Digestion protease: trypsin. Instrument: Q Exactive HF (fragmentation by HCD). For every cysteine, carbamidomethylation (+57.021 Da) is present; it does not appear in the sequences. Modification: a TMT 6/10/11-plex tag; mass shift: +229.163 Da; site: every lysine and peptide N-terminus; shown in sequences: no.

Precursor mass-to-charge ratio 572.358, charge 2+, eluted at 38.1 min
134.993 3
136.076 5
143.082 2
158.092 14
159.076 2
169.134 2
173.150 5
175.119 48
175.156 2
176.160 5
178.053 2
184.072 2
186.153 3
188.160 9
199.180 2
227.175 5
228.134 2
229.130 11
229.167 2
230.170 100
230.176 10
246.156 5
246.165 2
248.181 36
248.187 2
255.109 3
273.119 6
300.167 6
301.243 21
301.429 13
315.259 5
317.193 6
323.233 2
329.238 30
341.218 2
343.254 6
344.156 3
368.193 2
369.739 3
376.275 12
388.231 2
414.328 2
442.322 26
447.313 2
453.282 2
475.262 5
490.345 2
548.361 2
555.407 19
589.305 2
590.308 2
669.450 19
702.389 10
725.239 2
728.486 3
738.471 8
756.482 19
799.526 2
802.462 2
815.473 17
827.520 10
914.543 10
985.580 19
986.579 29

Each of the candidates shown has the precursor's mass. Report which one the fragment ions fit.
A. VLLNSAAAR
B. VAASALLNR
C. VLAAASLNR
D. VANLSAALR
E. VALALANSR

Answer A: VLLNSAAAR. Count of matched b and y ions: 14 for A, 3 for B, 5 for C, 3 for D and 3 for E.

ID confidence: 0.99
Ions assigned: 175.119 [y1], 246.156 [y2], 317.193 [y3], 388.231 [y4], 475.262 [y5], 589.305 [y6], 702.389 [y7], 815.473 [y8], 329.238 [b1], 442.322 [b2], 555.407 [b3], 669.450 [b4], 756.482 [b5], 827.520 [b6], 158.092 [y1-NH3], 229.130 [y2-NH3], 300.167 [y3-NH3], 738.471 [b5-H2O], 301.243 [a1], 414.328 [a2], 728.486 [a5], 799.526 [a6], 143.082 [int AA], 159.076 [int SA], 199.180 [int LL-CO], 227.175 [int LL], 228.134 [int LN], 255.109 [int NSA-H2O], 273.119 [int NSA], 341.218 [int LLN], 344.156 [int NSAA], 230.170 [cleaved tag]